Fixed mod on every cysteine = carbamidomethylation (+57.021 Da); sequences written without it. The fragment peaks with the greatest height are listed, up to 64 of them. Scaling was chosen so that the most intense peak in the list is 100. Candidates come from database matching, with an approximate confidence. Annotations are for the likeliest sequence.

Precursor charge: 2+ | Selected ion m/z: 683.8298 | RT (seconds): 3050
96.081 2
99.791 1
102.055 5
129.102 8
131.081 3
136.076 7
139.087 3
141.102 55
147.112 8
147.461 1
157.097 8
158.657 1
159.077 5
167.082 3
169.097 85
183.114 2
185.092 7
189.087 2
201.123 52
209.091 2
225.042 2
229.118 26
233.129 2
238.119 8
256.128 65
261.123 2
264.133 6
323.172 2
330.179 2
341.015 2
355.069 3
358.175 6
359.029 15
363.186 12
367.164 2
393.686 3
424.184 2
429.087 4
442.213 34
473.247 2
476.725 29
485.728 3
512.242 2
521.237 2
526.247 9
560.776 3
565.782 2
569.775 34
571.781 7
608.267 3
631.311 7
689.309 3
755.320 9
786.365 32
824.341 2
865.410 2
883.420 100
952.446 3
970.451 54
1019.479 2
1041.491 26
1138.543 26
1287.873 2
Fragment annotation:
  102.055 imm E
  129.102 y1-H2O
  131.081 int. AS-CO
  136.076 imm Y
  141.102 int. PA-CO
  147.112 y1
  157.097 int. SP-CO
  159.077 int. AS
  167.082 int. SP-H2O
  169.097 int. PA
  185.092 int. SP
  201.123 a2
  229.118 b2
  233.129 int. PY-CO
  238.119 int. PAS-H2O
  256.128 int. PAS
  261.123 int. PY
  358.175 int. PPY
  363.186 y3
  393.686 y6²⁺
  424.184 int. PYY
  442.213 y7²⁺
  476.725 y8-H2O²⁺
  485.728 y8²⁺
  512.242 y9-H2O²⁺
  521.237 int. PPYY
  526.247 y4
  569.775 y10²⁺
  608.267 int. PPYYS
  689.309 y5
  786.365 y6
  865.410 y7-H2O
  883.420 y7
  952.446 y8-H2O
  970.451 y8
  1041.491 y9
  1138.543 y10
Top hit: VEPASPPYYSEK
Confidence: 0.99
PTMs: none; Molecular formula: C63H91N13O21; Theoretical neutral mass: 1365.6452 Da; Bond coverage: 9 of 11; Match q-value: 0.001; Protein match: Peroxisome proliferator-activated receptor gamma (PPARG, P37231); Taxon: Homo sapiens; Neutral mass: 1365.645 Da; Stretches of unproven order: V1-E2, S10-E11

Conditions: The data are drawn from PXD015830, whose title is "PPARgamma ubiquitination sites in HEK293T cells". The analysed material came from Homo sapiens. Experimental condition: strain: HEK293T. Digested with trypsin. The measurements were made on Q Exactive.